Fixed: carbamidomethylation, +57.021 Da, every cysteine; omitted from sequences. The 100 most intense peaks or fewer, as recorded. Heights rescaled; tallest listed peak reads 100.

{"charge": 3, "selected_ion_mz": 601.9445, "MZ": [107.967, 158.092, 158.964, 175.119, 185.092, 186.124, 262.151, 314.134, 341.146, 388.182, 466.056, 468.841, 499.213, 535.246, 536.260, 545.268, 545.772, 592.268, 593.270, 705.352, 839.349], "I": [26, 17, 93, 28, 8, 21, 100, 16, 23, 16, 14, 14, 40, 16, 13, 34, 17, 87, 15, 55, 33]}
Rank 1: DPTGQPGGELM[+15.9949]LGGTDSR - good
Mods: oxidation on M11
Chemical formula: C72H118N22O30S
Calculated mass: 1802.8105 Da
Precursor error: +0.7 ppm
Share of listed intensity explained: 64%
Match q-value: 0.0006
Observed mass: 1802.812 Da
Order not shown by the fragments: D1-T3, G4-Q5, P6-E9, L10-M11, G14-D16
Annotated peaks: 158.092 y1-NH3, 175.119 y1, 185.092 a2, 262.151 y2, 314.134 b3, 341.146 int(PGGE), 499.213 b5, 535.246 y5, 592.268 y6, 593.270 y6 M+1, 705.352 y7, 839.349 b9

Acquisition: The sample analysed here came from Rattus norvegicus. The sample: method: nanoLC-MS/MS, data-dependent acquisition, label-free. The protein sample was treated with trypsin for digestion.